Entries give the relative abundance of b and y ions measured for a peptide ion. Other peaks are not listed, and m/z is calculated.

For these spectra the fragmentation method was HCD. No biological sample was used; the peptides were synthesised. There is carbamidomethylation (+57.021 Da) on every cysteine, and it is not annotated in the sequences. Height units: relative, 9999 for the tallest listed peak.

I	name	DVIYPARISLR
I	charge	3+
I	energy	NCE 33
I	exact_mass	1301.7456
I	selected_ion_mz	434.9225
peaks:
{175.119, 1944} = y1
{215.103, 1362} = b2
{288.203, 416} = y2
{375.235, 282} = y3
{406.759, 3379} = y7^2
{488.290, 5000} = y8^2
{544.832, 9999} = y9^2
{812.510, 422} = y7
END

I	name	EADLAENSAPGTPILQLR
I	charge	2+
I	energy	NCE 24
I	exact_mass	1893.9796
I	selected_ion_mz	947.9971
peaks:
{175.119, 352} = y1
{201.087, 199} = b2
{288.203, 542} = y2
{316.114, 625} = b3
{416.262, 561} = y3
{429.198, 554} = b4
{500.235, 754} = b5
{529.346, 580} = y4
{629.278, 663} = b6
{739.482, 2070} = y6
{743.321, 377} = b7
{830.353, 547} = b8
{897.552, 397} = y8
{901.390, 1330} = b9
{994.604, 9999} = y9
{1065.641, 1582} = y10
{1152.674, 1083} = y11
{1156.512, 288} = b12
{1266.716, 1064} = y12
{1395.759, 1249} = y13
{1466.796, 629} = y14
END

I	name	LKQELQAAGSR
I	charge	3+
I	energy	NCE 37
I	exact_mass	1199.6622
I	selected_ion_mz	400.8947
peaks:
{175.119, 3801} = y1
{195.608, 272} = y4^2
{242.186, 1350} = b2
{250.147, 140} = b4^2
{262.151, 935} = y2
{306.689, 215} = b5^2
{319.172, 7060} = y3
{370.245, 1498} = b3
{390.210, 8876} = y4
{461.247, 9999} = y5
{499.287, 1792} = b4
{589.305, 1651} = y6
{612.372, 405} = b5
{702.389, 518} = y7
{740.430, 119} = b6
{831.432, 387} = y8
{959.490, 229} = y9
END

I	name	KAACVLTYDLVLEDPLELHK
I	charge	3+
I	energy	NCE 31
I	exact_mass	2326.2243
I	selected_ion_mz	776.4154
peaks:
{147.113, 3779} = y1
{200.139, 1380} = b2
{284.172, 3259} = y2
{368.721, 2715} = y6^2
{397.256, 2193} = y3
{426.235, 837} = y7^2
{431.207, 420} = b4
{511.752, 2524} = b9^2
{526.298, 1510} = y4
{530.276, 1428} = b5
{547.298, 1501} = y9^2
{568.294, 1343} = b10^2
{617.829, 578} = b11^2
{639.382, 752} = y5
{643.360, 1761} = b6
{736.435, 9999} = y6
{744.407, 2873} = b7
{851.462, 4995} = y7
{907.471, 1016} = b8
{980.505, 5605} = y8
{1022.498, 7660} = b9
{1093.589, 7084} = y9
{1135.582, 5439} = b10
{1192.657, 1715} = y10
{1234.650, 3432} = b11
{1591.804, 584} = b14
END

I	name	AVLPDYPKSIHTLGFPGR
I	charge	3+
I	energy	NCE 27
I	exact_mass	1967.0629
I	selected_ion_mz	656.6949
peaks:
{171.113, 3657} = b2
{284.197, 1603} = b3
{374.211, 780} = y7^2
{533.283, 1349} = y5
{646.367, 915} = y6
{655.372, 1824} = y12^2
{736.904, 1431} = y13^2
{747.415, 1135} = y7
{794.418, 573} = y14^2
{820.446, 557} = b15^2
{842.944, 9999} = y15^2
{884.474, 1048} = y8
{899.486, 1730} = y16^2
END

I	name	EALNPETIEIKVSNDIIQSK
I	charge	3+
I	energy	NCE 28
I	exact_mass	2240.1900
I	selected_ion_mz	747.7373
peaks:
{147.113, 147} = y1
{201.087, 1926} = b2
{234.145, 484} = y2
{314.171, 763} = b3
{362.203, 628} = y3
{428.214, 511} = b4
{475.287, 460} = y4
{525.267, 94} = b5
{566.322, 344} = y10^2
{588.372, 354} = y5
{622.864, 502} = y11^2
{687.385, 564} = y12^2
{703.398, 128} = y6
{743.927, 464} = y13^2
{794.451, 1306} = y14^2
{817.441, 183} = y7
{858.973, 774} = y15^2
{904.473, 1272} = y8
{907.499, 9999} = y16^2
{964.520, 2737} = y17^2
{1003.542, 1061} = y9
{1021.062, 892} = y18^2
{1131.637, 724} = y10
{1244.721, 406} = y11
{1373.763, 173} = y12
END

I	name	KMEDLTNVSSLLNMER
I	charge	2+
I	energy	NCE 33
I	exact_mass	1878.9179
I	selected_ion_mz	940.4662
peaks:
{175.119, 2954} = y1
{260.143, 1241} = b2
{304.162, 729} = y2
{389.185, 1907} = b3
{435.202, 905} = y3
{504.212, 2079} = b4
{549.245, 1485} = y4
{617.296, 1527} = b5
{662.329, 1737} = y5
{718.344, 954} = b6
{775.413, 815} = y6
{832.387, 574} = b7
{853.410, 337} = b15^2
{862.445, 2536} = y7
{931.455, 3254} = b8
{949.477, 9999} = y8
{1048.546, 3781} = y9
{1162.589, 4816} = y10
{1218.604, 283} = b11
{1263.636, 7519} = y11
{1331.688, 341} = b12
{1376.720, 2910} = y12
{1491.747, 1914} = y13
{1620.790, 2820} = y14
{1751.830, 1504} = y15
END

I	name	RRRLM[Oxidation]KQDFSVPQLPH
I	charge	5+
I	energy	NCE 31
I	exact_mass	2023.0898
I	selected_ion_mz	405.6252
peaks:
{156.077, 9999} = y1
{157.108, 89} = b2^2
{253.130, 7245} = y2
{296.166, 5073} = y5^2
{329.199, 97} = b7^3
{365.219, 102} = b5^2
{366.214, 1527} = y3
{367.542, 918} = b8^3
{416.565, 667} = b9^3
{445.575, 3210} = b10^3
{478.598, 982} = b11^3
{493.295, 214} = b7^2
{494.272, 697} = y4
{550.809, 705} = b8^2
{591.325, 2236} = y5
{591.330, 2236} = b14^3
{624.343, 302} = b9^2
{667.859, 335} = b10^2
{717.393, 185} = b11^2
END

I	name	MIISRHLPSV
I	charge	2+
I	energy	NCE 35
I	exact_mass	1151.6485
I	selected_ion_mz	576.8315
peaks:
{118.086, 204} = y1
{205.118, 2450} = y2
{245.132, 3215} = b2
{302.171, 9999} = y3
{358.216, 354} = b3
{369.708, 1315} = b6^2
{398.227, 170} = y7^2
{415.255, 677} = y4
{426.250, 933} = b7^2
{445.248, 143} = b4
{454.769, 562} = y8^2
{474.776, 335} = b8^2
{511.311, 478} = y9^2
{518.292, 218} = b9^2
{552.314, 224} = y5
{601.349, 3706} = b5
{708.415, 690} = y6
{738.408, 5869} = b6
{795.447, 4211} = y7
{851.492, 6537} = b7
{908.531, 8368} = y8
{1021.615, 1390} = y9
{1035.577, 79} = b9
END

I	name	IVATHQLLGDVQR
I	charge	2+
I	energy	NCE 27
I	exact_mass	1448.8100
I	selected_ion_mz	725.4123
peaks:
{175.119, 1477} = y1
{213.160, 3239} = b2
{284.197, 1466} = b3
{303.178, 719} = y2
{385.245, 867} = b4
{402.246, 4506} = y3
{517.273, 840} = y4
{522.303, 2280} = b5
{524.793, 219} = b10^2
{533.294, 6957} = y9^2
{574.294, 6074} = y5
{583.817, 5170} = y10^2
{619.336, 9999} = y11^2
{650.362, 3908} = b6
{668.870, 2949} = y12^2
{687.378, 5258} = y6
{763.446, 2861} = b7
{800.462, 6591} = y7
{876.530, 2461} = b8
{928.521, 6918} = y8
{933.552, 384} = b9
{1048.579, 1916} = b10
{1065.580, 3989} = y9
{1147.647, 460} = b11
{1166.628, 1741} = y10
{1237.665, 2646} = y11
{1275.706, 464} = b12
END

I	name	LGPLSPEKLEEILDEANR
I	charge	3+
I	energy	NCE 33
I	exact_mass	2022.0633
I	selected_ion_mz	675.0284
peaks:
{171.113, 453} = b2
{175.119, 1198} = y1
{268.166, 388} = b3
{289.162, 539} = y2
{359.180, 337} = y6^2
{360.199, 1803} = y3
{468.282, 405} = b5
{489.242, 4692} = y4
{532.803, 430} = b10^2
{565.334, 350} = b6
{597.324, 901} = b11^2
{604.269, 9999} = y5
{665.354, 568} = y11^2
{694.377, 600} = b7
{717.353, 8583} = y6
{778.402, 2285} = y13^2
{822.472, 479} = b8
{830.437, 2120} = y7
{832.443, 310} = b15^2
{935.556, 756} = b9
{955.497, 3296} = y17^2
{959.479, 2147} = y8
{1064.599, 631} = b10
{1088.522, 2189} = y9
{1193.641, 2403} = b11
{1201.606, 1695} = y10
{1306.725, 699} = b12
{1329.701, 540} = y11
{1458.743, 276} = y12
{1555.796, 870} = y13
END

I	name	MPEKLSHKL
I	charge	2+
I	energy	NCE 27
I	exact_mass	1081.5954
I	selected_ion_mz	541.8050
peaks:
{132.102, 121} = y1
{229.101, 365} = b2
{260.197, 1423} = y2
{358.143, 561} = b3
{397.256, 192} = y3
{427.758, 522} = y7^2
{476.258, 9999} = b8^2
{484.288, 458} = y4
{486.238, 427} = b4
{597.372, 773} = y5
{599.322, 402} = b5
{725.467, 725} = y6
{823.413, 1229} = b7
{854.509, 1398} = y7
{951.562, 3012} = y8
END

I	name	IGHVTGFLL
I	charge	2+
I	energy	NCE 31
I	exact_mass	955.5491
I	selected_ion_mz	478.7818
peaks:
{132.102, 5800} = y1
{245.186, 1903} = y2
{308.172, 2153} = b3
{356.692, 82} = b7^2
{407.240, 1290} = b4
{413.235, 79} = b8^2
{508.288, 557} = b5
{565.309, 1691} = b6
{712.378, 9999} = b7
{825.462, 1899} = b8
{843.472, 56} = y8
END

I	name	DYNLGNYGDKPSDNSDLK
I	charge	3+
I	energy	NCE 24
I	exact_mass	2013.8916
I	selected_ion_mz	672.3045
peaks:
{147.113, 588} = y1
{260.197, 875} = y2
{279.098, 2114} = b2
{393.140, 2810} = b3
{438.209, 337} = y8^2
{502.256, 253} = y9^2
{506.225, 495} = b4
{563.246, 226} = b5
{576.299, 352} = y5
{588.281, 778} = y11^2
{669.812, 825} = y12^2
{726.834, 939} = y13^2
{755.344, 9999} = y14^2
{811.886, 4121} = y15^2
{868.908, 7699} = y16^2
{875.411, 1172} = y8
{1003.505, 331} = y9
END